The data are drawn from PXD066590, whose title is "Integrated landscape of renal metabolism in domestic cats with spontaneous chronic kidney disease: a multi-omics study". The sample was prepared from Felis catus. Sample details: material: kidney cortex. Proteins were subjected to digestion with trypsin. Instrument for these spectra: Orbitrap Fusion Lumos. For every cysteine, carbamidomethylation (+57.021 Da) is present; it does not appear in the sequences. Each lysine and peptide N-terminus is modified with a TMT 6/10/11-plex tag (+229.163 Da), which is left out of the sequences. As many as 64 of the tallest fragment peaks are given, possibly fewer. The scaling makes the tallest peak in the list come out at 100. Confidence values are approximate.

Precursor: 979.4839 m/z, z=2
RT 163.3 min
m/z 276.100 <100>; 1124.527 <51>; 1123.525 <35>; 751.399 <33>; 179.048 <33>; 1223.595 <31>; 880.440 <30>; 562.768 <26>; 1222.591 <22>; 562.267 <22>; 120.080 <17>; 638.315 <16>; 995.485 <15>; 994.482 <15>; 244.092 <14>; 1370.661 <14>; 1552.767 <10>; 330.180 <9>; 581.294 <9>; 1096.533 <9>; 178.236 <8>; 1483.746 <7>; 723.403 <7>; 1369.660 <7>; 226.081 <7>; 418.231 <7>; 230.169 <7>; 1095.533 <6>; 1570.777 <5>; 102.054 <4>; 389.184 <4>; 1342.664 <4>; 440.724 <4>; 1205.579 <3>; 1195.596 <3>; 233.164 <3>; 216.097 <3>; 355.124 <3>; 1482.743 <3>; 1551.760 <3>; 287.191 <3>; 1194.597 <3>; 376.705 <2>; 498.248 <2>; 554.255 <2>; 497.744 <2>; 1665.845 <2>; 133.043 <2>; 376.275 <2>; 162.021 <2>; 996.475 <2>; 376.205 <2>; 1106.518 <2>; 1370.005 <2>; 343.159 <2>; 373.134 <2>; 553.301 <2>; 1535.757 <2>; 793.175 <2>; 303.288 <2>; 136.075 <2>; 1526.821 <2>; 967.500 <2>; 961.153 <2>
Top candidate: GMYGIENEVFLSLPC
Conf.: firm, 99%
Modified residues: only the fixed ones
Chemical formula: C85[13C]4H137N18[15N]O26S2
Monoisotopic mass: 1956.9528 Da
Precursor mass error: +0.2 ppm
Bond coverage: 14 of 14
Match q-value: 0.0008
Protein's organism: Felis catus
Specificity: one end was not made by the enzyme
Residues the ladder does not order: none
Assigned peaks: 102.054 (imm E), 120.080 (imm F), 133.043 (imm C(cam)), 136.075 (imm Y), 179.048 (y1), 216.097 (int EN-CO), 226.081 (int EN-H2O), 230.169 (cleaved tag), 244.092 (int EN), 276.100 (y2), 287.191 (b1), 343.159 (int NEV), 355.124 (int ENE-H2O), 373.134 (int ENE), 389.184 (y3), 418.231 (b2), 553.301 (a3), 581.294 (b3), 638.315 (b4), 723.403 (a5), 751.399 (b5), 880.440 (b6), 994.482 (b7), 995.485 (b7 13C), 1095.533 (a8), 1123.525 (b8), 1194.597 (a9), 1195.596 (a9 13C), 1222.591 (b9), 1223.595 (b9 13C), 1369.660 (b10), 1482.743 (b11), 1551.760 (b12-H2O), 1665.845 (b13-NH3)